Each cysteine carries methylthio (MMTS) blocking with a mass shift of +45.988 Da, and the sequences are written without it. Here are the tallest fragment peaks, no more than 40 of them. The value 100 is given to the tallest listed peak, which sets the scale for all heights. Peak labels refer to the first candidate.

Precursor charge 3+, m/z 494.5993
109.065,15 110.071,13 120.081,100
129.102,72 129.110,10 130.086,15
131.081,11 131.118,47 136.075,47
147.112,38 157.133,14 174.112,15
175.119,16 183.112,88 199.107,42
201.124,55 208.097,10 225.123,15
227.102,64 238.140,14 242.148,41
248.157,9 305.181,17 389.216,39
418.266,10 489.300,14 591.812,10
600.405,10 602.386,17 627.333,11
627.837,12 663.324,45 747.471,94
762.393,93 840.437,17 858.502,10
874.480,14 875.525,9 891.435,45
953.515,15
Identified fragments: 129.102 (y1-H2O), 130.086 (y1-NH3), 147.112 (y1), 201.124 (a2), 248.157 (y2), 305.181 (y3), 418.266 (y4), 489.300 (y5), 591.812 (y12^2+), 602.386 (y6), 627.333 (y13^2+), 627.837 (y13^2+ M+1), 840.437 (y8), 953.515 (y9)
Assignment: EVASAALSELALGTK + a sodium ion in place of a proton (+21.982 Da) (site open) (0.90)
Source protein: Importin subunit beta-4 (KAP123, P40069)

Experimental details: organism=Saccharomyces cerevisiae. Sample details: material: whole cell lysate, affinity pulldown eluate; medium: YPD; time: mid-exponential phase. The proteins underwent trypsin digestion. Instrument: Q Exactive.